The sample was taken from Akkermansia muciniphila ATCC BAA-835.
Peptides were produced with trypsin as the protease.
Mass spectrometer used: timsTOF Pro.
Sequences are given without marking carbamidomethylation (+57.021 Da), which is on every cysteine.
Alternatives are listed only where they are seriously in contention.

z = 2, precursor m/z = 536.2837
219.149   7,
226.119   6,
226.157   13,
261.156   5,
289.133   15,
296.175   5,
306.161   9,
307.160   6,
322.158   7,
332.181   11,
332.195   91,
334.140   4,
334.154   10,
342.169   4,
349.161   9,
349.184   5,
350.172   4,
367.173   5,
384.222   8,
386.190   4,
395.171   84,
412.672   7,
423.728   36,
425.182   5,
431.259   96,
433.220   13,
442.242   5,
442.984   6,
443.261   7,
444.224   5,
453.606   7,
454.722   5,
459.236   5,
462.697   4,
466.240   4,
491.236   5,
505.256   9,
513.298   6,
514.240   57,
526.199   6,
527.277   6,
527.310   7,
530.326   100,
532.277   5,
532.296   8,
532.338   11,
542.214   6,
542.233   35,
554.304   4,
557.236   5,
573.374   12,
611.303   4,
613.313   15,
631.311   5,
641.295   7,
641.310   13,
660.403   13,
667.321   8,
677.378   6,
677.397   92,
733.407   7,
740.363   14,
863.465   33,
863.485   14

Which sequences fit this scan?
* (pyro)-QPWFVVANK	near certain

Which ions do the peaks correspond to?
261.156 (y2); 332.195 (y3); 431.259 (y4); 530.326 (y5); 677.397 (y6); 863.485 (y7); 395.171 (b3); 542.233 (b4); 641.310 (b5); 740.363 (b6); 513.298 (y5-NH3); 423.728 (y7-NH3^2+); 367.173 (a3); 514.240 (a4); 613.313 (a5); 527.277 (p-H2O^2+); 306.161 (int WF-CO); 334.154 (int WF); 384.222 (int VVAN); 433.220 (int WFV)

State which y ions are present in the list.
y2, y3, y4, y5, y6 and y7.

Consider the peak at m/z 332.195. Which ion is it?
At m/z 332.195 the ion is y3, which denotes the last 3 residues (ANK), charge 1+.

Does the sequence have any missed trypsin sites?
Zero.

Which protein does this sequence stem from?
GTPase Obg (obg, B2UQ30), residues 292 to 300.